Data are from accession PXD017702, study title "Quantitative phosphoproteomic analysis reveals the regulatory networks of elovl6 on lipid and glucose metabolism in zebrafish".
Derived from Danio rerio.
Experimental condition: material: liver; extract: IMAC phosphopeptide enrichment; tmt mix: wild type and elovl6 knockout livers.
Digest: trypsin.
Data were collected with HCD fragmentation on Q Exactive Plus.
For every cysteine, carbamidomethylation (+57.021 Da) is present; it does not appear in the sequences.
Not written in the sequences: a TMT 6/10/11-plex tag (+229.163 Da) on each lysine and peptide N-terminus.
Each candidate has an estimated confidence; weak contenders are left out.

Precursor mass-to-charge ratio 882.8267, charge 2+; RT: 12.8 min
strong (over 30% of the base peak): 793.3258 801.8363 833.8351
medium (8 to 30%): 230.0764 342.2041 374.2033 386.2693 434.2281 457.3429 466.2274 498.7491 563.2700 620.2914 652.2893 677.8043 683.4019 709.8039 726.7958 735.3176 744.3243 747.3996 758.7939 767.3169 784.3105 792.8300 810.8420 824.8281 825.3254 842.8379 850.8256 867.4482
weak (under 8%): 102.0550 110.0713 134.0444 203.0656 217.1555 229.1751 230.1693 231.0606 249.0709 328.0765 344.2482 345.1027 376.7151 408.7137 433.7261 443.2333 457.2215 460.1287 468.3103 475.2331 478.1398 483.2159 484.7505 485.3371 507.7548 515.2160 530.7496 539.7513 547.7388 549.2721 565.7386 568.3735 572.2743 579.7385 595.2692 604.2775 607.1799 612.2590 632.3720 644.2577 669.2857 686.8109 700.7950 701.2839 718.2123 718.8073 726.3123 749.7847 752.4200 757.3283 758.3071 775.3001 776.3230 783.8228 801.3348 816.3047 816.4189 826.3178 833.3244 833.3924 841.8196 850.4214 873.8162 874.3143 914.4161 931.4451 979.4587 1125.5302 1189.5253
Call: RVM[Oxidation]DS[Phospho]DEENDDD
Conf.: 99%
Next best: none close
Mass error: -0.4 ppm; Backbone bonds with an ion: 10 of 11; Protein match: Programmed cell death protein 5 (pdcd5, Q7ZUZ4); Residues: 117-128; Precursor neutral mass: 1763.639 Da
Fragment matches:
134.0444,y1
249.0709,y2
478.1398,y4
607.1799,y5
386.2693,b1
485.3371,b2
632.3720,b3
747.3996,b4
515.2160,b6(2+)
579.7385,b7(2+)
644.2577,b8(2+)
701.2839,b9(2+)
758.7939,b10(2+)
816.3047,b11(2+)
231.0606,y2-H2O
460.1287,y4-H2O
718.2123,y6-H2O
468.3103,b2-NH3
568.3735,b3-CH4SO
683.4019,b4-CH4SO
816.4189,b5-H3PO4
931.4451,b6-H3PO4
466.2274,b6-H3PO4(2+)
530.7496,b7-H3PO4(2+)
1189.5253,b8-H3PO4
595.2692,b8-H3PO4(2+)
652.2893,b9-H3PO4(2+)
709.8039,b10-H3PO4(2+)
749.7847,b10-H2O(2+)
767.3169,b11-H3PO4(2+)
457.3429,a2
833.8351,precursor-H3PO4(2+)
850.8256,precursor-CH4SO(2+)
873.8162,precursor-H2O(2+)
874.3143,precursor-NH3(2+)
345.1027,internal NDD
102.0550,imm. E
230.1693,cleaved tag